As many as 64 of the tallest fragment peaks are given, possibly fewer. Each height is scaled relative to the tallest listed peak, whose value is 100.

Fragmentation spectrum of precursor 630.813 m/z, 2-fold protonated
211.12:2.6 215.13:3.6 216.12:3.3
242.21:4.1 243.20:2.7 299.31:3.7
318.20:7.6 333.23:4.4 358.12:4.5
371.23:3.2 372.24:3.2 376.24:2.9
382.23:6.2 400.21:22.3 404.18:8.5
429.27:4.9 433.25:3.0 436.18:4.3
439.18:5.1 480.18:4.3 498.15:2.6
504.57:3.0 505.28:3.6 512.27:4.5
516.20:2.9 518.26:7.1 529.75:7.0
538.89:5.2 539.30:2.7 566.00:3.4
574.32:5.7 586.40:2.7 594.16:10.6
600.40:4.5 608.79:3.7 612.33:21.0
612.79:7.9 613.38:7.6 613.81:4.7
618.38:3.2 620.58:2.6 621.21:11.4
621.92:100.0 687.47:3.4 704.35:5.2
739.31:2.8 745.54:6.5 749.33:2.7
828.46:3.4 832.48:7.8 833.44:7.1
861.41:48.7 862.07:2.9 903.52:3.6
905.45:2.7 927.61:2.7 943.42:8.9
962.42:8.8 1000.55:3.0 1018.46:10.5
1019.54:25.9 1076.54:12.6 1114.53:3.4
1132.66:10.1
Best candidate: ALNTPMDAASAAK (0.99)
Modified residues: none; Chemical formula: C52H89N15O19S; Calculated monoisotopic mass: 1259.6180 Da; Cleavages seen: 6 of 12; Taxon: Prymnesium parvum; Precursor neutral mass: 1259.611 Da
Identified fragments: 621.92 = parent-H2O 2+ | 861.41 = y9 | 400.21 = b4 | 1076.54 = y11 | 962.42 = y10 | 518.26 = y6 | 382.23 = b4-H2O | 429.27 = y5-H2O | 358.12 = y4-H2O | 480.18 = b5-NH3 | 299.31 = b3 | 1114.53 = b12 | 372.24 = a4 | 376.24 = y4

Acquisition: The sample under study is from Prymnesium parvum. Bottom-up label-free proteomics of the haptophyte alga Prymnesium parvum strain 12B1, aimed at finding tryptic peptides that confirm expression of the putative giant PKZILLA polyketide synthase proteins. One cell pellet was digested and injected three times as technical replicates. Experimental condition: strain: 12B1; material: lyophilized cell pellet; extract: tryptic peptides (urea/SDS lysate). Protein digestion was performed with trypsin. Fragmentation: CID; instrument: Orbitrap Fusion. MS2 resolution: low (0.5 m/z tolerance).